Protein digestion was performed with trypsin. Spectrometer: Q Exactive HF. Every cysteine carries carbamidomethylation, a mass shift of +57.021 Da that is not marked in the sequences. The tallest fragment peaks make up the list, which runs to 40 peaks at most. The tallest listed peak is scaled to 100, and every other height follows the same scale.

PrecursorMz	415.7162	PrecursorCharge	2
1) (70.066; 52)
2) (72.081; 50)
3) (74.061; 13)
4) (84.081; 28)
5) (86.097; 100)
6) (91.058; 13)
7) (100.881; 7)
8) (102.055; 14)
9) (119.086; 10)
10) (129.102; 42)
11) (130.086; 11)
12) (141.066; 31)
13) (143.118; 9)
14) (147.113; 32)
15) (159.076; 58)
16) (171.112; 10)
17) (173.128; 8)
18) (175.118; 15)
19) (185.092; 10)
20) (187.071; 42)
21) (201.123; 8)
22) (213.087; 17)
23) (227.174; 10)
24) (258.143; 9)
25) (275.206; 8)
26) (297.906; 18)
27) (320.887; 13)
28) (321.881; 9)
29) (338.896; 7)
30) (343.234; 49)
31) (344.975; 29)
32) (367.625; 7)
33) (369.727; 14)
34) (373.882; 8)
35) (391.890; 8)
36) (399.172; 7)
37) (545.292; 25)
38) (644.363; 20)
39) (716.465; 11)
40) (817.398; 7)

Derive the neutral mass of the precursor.
By the relation M = (m/z − 1.00728) × 2, M is 829.418 Da.

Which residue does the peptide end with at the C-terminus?
Residue: lysine (K).

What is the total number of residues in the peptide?
8 residues in total.

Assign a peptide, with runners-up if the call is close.
GEVSDPVK
Match confidence: very high
Could also be: nothing close

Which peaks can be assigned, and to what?
70.07 → immonium P
72.08 → immonium V
84.08 → immonium K-NH3
102.06 → immonium E
129.10 → y1-H2O+
130.09 → y1-NH3+
147.11 → y1+
159.08 → a2+
185.09 → int(DP-CO)
187.07 → b2+
213.09 → int(DP)
258.14 → a3+
343.23 → y3+
545.29 → y5+
644.36 → y6+

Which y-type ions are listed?
y1, y3, y5 and y6.

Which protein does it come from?
Foldase protein PrsA (prsA, A0ABM5LUI5), residues 206 to 213.

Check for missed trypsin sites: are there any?
No.

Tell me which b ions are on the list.
b2.